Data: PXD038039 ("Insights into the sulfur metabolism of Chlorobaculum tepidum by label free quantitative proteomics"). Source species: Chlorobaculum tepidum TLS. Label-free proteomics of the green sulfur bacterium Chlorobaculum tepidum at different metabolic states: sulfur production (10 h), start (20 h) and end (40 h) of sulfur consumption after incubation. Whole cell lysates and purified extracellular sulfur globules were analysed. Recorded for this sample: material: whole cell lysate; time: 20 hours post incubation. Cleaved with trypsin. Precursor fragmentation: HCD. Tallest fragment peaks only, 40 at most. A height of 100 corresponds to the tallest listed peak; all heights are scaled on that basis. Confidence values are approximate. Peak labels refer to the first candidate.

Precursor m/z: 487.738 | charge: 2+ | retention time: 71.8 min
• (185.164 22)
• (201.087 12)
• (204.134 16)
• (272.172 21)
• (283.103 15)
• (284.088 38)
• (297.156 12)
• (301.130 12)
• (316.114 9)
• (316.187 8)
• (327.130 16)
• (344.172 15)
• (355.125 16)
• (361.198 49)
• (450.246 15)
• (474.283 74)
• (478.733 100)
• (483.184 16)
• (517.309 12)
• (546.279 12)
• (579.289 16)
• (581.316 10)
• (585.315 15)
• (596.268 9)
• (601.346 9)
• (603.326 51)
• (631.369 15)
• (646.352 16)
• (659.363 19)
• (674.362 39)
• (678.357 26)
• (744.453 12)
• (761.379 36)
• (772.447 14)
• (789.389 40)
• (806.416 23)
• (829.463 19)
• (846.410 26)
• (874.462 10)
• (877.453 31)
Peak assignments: 361.198 -> y2; 474.283 -> y3; 603.326 -> y4; 674.362 -> y5; 789.389 -> y6; 846.410 -> y7; 344.172 -> y2-NH3; 585.315 -> y4-H2O; 283.103 -> b3-H2O; 284.088 -> b3-NH3; 355.125 -> b4-NH3; 483.184 -> b5-H2O; 596.268 -> b6-H2O; 478.733 -> precursor-H2O(2+); 201.087 -> int. AE; 316.114 -> int. DAE
Best candidate: QGDAELWR
Chance of being right: 0.99
Could also be: none found
Share of listed intensity explained: 57%
Bond coverage: 6 of 7
Protein: Methionine--tRNA ligase (metG, P59077)
Position in protein: 278-285
Order not fixed by the main ion series: W7-R8
Looks chimeric with: VLDEASALR/2 at m/z 487.27, with 517.309 -> y5; 646.352 -> y6; 761.379 -> y7; 874.462 -> y8